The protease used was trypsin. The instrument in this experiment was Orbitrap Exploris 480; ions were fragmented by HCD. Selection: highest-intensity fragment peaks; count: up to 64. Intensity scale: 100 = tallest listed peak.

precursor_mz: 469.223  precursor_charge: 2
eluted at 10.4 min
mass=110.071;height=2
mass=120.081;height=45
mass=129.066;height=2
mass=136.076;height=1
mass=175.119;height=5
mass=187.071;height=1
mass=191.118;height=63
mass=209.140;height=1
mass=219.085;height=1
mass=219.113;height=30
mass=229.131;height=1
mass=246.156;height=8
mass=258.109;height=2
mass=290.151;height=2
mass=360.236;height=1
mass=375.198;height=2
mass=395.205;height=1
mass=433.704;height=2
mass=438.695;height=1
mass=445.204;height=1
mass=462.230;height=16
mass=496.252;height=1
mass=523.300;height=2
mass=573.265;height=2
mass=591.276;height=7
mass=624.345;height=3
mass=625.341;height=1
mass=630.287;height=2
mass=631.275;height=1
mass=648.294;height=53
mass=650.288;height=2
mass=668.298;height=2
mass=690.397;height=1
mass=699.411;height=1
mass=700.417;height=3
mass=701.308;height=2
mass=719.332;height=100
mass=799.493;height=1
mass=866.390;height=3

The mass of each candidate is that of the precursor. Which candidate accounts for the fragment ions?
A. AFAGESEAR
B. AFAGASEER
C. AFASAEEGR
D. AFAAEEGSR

Option A. Matched b and y ions stand at 10 for A, 8 for B, 7 for C and 7 for D.

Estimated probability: 99%
Fragment assignments:
120.081  imm. F
129.066  internal-AG
175.119  y1
187.071  internal-GE
191.118  a2
219.113  b2
229.131  y2-NH3
246.156  y2
258.109  internal-AGE
290.151  b3
375.198  y3
433.704  y8++
445.204  y4-NH3
462.230  y4
573.265  y5-H2O
591.276  y5
630.287  y6-H2O
648.294  y6
719.332  y7
Likely interfering peptide: LGDHSASITYGRK [z=3] - y3 360.236, y4 523.300, y5 624.345, b7 668.298